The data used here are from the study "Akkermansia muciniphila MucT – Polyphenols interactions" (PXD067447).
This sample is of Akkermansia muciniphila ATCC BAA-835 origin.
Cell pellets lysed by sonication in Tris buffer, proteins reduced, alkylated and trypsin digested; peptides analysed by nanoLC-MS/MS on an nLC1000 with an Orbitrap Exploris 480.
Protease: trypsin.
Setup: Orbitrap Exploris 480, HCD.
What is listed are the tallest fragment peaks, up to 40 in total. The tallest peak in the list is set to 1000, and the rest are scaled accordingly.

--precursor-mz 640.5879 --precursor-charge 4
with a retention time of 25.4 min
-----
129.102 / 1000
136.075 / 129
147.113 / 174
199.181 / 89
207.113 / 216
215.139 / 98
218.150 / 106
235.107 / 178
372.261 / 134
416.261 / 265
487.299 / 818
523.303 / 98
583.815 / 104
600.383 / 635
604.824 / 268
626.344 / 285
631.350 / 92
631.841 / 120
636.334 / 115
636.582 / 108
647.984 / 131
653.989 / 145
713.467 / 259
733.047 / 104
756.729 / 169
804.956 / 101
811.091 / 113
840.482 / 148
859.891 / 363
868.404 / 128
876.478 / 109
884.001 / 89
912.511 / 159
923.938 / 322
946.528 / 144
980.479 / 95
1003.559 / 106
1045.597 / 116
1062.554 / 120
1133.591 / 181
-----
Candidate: KYAGSDNGSAANRPEAEKLIAAVAR
How sure: confident
PTMs: none
Error: +0.9 ppm
Matched intensity: 54%
Bond coverage: 11 of 24
From protein: Lipolytic protein G-D-S-L family (Amuc_0455, B2UNI1)
Location: 166-190
Measured neutral mass: 2558.322 Da
Order not fixed by the main ion series: K1-Y2, G4-N7, A11-E17, A22-R25
Annotation:
416.261  y4
487.299  y5
600.383  y6
713.467  y7
804.956  y15^2+
840.482  y16^2+
884.001  y17^2+
912.511  y18^2+
733.047  y22^3+
756.729  y23^3+
859.891  b17^2+
923.938  b18^2+
980.479  b19^2+
653.989  b19^3+
636.334  prec-NH3^4+
207.113  internal YA-CO
235.107  internal YA
136.075  Imm-Y
636.582  prec-NH3^4+ 13C